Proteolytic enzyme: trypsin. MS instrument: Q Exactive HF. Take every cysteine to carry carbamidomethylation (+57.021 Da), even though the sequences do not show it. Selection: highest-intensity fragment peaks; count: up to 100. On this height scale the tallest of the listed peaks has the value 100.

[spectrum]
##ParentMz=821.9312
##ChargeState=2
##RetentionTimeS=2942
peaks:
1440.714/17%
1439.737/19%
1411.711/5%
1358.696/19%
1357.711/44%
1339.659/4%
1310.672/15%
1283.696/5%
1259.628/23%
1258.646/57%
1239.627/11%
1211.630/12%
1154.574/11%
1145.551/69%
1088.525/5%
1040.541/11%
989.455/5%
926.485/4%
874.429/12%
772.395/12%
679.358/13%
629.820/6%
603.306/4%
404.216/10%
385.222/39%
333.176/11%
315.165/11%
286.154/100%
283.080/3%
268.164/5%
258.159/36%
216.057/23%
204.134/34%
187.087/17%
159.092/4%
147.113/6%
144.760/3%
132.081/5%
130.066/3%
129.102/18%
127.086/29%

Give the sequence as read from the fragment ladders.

From precursor m/z 821.9312 and charge 2+, the neutral mass comes to 1641.848 Da.

y series, C-terminal end first, starting from the mass of water plus a proton (19.018):
y1 147.113: +128.095 = K
y2 204.134: +57.021 = G
y3 333.176: +129.042 = E
y4 404.216: +71.040 = A
y6 603.306: +199.090 = maybe A + Q; order not shown
y8 874.429: +271.123 = maybe D + R; order not shown
y9 989.455: +115.026 = D
y10 1088.525: +99.070 = V
y11 1145.551: +57.026 = G
y12 1258.646: +113.095 = L/I
y13 1357.711: +99.065 = V
From: last y ion; to: whole peptide (MH+); difference: 285.14 = maybe E + R, or V + W; order not shown

b series, N-terminal residue first, counted from a proton (1.007):
b2 286.154: +285.147 = maybe E + R, or V + W; order not shown
b3 385.222: +99.068 = V
b ion 1040.541: +655.319 = residues left unassigned
b ion 1239.627: +199.086 = maybe A + Q; order not shown
b ion 1310.672: +71.045 = A
The whole peptide (MH+ - H2O) lies 314.17 above the last b ion, matching maybe K + W; order not shown

Partial sequence: [285.147 Da]VLGVD[271.123 Da][199.086 Da]AEGK. Mass does not tell L from I, so L stands for either.

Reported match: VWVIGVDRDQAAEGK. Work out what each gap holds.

- VW: calculated 285.148, observed 285.147
- RD: calculated 271.128, observed 271.123
- QA: calculated 199.096, observed 199.086
Peptide mass: 1641.847 Da (calculated).

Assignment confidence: firm, 99%
Peak labels:
286.15	b2
1145.55	y11
1258.65	y12
1357.71	y13
385.22	b3
258.16	a2
204.13	y2
1439.74	b13
129.10	y1-H2O
1310.67	b12
679.36	y13^2+
874.43	y8
772.40	y14^2+
315.17	y3-H2O
333.18	y3
1239.63	b11
1040.54	b9
404.22	y4
147.11	y1
629.82	y12^2+
989.46	y9
1088.53	y10
159.09	W immonium
603.31	y6